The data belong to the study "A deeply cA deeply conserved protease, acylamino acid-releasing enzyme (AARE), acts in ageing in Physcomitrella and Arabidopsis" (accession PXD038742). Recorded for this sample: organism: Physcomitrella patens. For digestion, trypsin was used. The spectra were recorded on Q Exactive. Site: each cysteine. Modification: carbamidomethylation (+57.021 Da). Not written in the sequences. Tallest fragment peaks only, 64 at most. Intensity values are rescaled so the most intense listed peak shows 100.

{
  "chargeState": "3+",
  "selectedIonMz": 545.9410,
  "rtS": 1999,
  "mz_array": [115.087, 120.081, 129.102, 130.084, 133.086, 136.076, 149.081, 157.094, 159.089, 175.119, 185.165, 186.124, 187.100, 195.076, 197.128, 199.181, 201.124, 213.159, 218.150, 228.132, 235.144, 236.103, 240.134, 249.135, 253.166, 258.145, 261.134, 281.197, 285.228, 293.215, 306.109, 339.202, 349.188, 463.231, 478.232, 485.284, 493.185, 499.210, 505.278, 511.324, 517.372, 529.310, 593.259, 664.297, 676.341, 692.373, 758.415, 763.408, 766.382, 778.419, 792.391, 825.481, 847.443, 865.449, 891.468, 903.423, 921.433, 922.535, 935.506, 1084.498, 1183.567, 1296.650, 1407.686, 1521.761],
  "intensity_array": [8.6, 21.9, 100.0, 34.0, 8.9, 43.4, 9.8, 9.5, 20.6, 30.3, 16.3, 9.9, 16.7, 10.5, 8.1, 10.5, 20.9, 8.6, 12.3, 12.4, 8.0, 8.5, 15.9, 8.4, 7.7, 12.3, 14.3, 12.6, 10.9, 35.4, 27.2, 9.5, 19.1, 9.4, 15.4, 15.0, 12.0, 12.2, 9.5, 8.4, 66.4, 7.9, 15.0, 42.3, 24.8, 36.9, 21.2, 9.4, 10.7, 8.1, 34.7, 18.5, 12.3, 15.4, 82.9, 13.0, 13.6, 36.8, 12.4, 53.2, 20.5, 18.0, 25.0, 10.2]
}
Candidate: NPQLVYEKADEMAK (firm, 99%)
Mods: none | Formula: C71H114N18O24S | Share of listed intensity explained: 39% | Bond coverage: 11 of 13 | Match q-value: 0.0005 | Residues the ladder does not order: P2-Q3, A13-K14
Labelled peaks: 218.150 is y2; 349.188 is y3; 478.232 is y4; 593.259 is y5; 664.297 is y6; 792.391 is y7; 921.433 is y8; 1084.498 is y9; 1183.567 is y10; 1296.650 is y11; 1521.761 is y13; 129.102 is y1-18; 130.084 is y1-17; 201.124 is y2-17; 903.423 is y8-18; 1407.686 is y12-17; 195.076 is b2-17; 339.202 is internal PQL; 136.076 is imm. Y
Likely interfering peptide: TVGAAPSVSFR (2+), giving 175.119 is y1; 258.145 is b3; 692.373 is y6; 763.408 is y7; 891.468 is y9